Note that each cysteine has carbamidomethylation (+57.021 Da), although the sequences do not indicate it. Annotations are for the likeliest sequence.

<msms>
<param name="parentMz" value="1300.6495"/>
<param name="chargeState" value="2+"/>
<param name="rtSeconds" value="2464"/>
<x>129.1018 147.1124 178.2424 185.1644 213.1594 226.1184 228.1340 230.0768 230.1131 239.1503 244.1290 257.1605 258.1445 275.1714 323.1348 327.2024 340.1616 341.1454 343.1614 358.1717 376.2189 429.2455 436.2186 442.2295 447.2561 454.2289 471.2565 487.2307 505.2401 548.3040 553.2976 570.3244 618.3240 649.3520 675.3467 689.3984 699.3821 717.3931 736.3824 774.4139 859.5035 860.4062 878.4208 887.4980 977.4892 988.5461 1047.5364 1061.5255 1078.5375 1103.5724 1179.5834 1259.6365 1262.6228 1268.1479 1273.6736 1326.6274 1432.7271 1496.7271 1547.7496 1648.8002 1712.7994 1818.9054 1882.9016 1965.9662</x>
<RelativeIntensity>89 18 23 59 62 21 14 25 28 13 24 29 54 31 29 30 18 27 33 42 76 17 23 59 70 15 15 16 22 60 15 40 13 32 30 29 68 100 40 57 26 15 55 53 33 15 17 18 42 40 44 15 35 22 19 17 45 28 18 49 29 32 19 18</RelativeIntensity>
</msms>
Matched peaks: nothing assigned
Call: no confident match
Precursor neutral mass: 2599.284 Da

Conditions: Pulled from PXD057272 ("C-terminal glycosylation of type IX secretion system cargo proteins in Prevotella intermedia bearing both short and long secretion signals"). Species of origin: Prevotella intermedia ATCC 25611 = DSM 20706. Recorded for this sample: strain: ATCC 25611; medium: brain-heart infusion and tryptic soy broth with hemin, vitamin K and cysteine; time: 24 h growth. The protease used was trypsin. The data come from Orbitrap Fusion Lumos.